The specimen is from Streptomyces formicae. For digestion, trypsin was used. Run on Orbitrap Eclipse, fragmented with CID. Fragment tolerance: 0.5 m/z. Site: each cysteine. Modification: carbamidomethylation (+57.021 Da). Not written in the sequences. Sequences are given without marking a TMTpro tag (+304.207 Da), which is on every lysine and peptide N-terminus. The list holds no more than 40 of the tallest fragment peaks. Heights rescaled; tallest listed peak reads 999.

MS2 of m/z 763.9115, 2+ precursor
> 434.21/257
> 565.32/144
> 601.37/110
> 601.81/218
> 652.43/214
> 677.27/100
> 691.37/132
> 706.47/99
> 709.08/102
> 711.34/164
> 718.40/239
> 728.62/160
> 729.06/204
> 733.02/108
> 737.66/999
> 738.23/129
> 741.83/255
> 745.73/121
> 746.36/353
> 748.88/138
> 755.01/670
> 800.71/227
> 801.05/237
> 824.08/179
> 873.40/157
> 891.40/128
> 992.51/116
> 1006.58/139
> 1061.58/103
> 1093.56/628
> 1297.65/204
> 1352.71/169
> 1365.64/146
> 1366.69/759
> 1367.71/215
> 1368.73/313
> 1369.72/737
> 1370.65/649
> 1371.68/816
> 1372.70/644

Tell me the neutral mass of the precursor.
1525.808 Da, where the mass equals 2 times (m/z − 1.00728).

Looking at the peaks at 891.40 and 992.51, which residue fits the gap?
For a gap of 101.11, the match is threonine (T), with residue mass 101.05.

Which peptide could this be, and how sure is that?
ESGLTVTSLCR
P(correct): 0.99
Runners-up: none found

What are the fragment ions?
1006.58 y9, 1093.56 y10, 434.21 b1, 691.37 b4, 891.40 b6, 992.51 b7, 1352.71 b10, 718.40 y6-NH3, 873.40 b6-H2O, 1061.58 b8-H2O, 755.01 prec-H2O²⁺

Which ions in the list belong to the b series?
b1, b4, b6, b7 and b10.

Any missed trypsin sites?
Missed sites: 0.

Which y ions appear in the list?
y9 and y10.